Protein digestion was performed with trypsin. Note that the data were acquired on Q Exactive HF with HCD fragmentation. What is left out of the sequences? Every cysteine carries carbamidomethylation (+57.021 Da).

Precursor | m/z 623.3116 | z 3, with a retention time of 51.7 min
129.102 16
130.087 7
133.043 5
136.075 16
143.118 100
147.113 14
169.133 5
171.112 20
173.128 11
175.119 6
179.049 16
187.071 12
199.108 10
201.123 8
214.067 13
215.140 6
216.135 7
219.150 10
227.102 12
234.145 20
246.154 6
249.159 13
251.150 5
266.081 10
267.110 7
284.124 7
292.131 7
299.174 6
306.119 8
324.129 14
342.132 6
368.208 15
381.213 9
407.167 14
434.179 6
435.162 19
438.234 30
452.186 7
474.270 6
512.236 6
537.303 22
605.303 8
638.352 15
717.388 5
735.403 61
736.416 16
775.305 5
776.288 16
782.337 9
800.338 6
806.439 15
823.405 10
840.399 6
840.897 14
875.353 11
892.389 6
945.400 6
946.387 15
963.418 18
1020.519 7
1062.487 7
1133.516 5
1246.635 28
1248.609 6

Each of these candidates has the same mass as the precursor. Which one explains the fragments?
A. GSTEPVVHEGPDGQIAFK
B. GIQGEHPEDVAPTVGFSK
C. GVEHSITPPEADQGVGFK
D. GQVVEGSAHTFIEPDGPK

Option: B; peptide: GIQGEHPEDVAPTVGFSK.

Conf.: confident, 99%
Fragment ions: {"a(2)": 143.12, "y(7)": 735.40, "y(4)": 438.23, "y(12)": 1246.64, "y(5)": 537.30, "y(2)": 234.15, "b(2)": 171.11, "b(9)": 963.42, "y(1)-H2O": 129.10, "y(8)": 806.44, "b(9)-NH3": 946.39, "y(6)": 638.35, "y(7)^2+": 368.21, "internal GEH": 324.13, "y(16)-NH3^2+": 840.90, "y(1)": 147.11, "internal PE": 227.10, "internal GE": 187.07, "internal TV-CO": 173.13, "internal PT": 199.11, "y(3)": 381.21, "internal TV": 201.12, "internal GEH-H2O": 306.12, "internal GFS": 292.13, "internal QGEH": 452.19, "b(10)": 1062.49, "internal EH": 267.11, "y(2)-H2O": 216.14, "y(1)-NH3": 130.09, "b(3)": 299.17, "y(16)-H2O^2+": 840.40, "b(9)-H2O": 945.40, "internal PEDVA": 512.24, "internal PED": 342.13, "b(11)": 1133.52, "y(7)-H2O": 717.39}